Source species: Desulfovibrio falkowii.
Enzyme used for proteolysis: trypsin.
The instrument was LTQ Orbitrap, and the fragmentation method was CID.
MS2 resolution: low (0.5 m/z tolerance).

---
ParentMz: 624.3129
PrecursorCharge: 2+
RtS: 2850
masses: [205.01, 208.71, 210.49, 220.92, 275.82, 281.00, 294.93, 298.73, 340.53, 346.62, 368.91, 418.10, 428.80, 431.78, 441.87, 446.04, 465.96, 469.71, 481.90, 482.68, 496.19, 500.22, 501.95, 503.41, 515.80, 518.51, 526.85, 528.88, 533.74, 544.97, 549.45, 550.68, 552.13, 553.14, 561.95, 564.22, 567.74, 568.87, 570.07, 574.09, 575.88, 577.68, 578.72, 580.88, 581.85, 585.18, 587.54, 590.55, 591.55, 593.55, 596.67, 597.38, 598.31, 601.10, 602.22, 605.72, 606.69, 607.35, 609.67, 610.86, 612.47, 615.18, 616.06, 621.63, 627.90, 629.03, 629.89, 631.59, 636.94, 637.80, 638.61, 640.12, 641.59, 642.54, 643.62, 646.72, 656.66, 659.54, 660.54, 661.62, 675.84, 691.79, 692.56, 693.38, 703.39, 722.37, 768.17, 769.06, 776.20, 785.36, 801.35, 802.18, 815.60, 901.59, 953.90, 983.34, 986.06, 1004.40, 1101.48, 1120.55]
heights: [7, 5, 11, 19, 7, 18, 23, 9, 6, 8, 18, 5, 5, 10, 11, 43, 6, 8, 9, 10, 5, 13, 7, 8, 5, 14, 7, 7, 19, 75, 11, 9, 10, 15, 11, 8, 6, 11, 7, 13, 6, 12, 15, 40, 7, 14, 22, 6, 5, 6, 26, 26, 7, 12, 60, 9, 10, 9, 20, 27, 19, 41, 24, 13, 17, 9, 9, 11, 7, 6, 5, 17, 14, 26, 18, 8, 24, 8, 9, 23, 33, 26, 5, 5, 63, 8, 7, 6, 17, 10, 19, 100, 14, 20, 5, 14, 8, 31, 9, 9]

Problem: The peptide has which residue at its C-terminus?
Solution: Lysine (K).

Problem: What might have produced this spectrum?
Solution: GFAAVVGC(+71.04)NNPK
Assignment confidence: firm, 99%

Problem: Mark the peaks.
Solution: [(205.01, "b2"), (418.10, "a5"), (446.04, "b5"), (544.97, "b6"), (602.22, "b7"), (615.18, "precursor-H2O 2+"), (703.39, "y6"), (776.20, "b8"), (802.18, "y7"), (1004.40, "b10"), (1101.48, "b11")]

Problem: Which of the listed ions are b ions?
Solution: b2, b5, b6, b7, b8, b10 and b11.

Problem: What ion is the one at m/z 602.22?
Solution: The ion b7 accounts for m/z 602.22: the first 7 residues (GFAAVVG), charge 1+.

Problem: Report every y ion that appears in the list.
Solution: y6 and y7.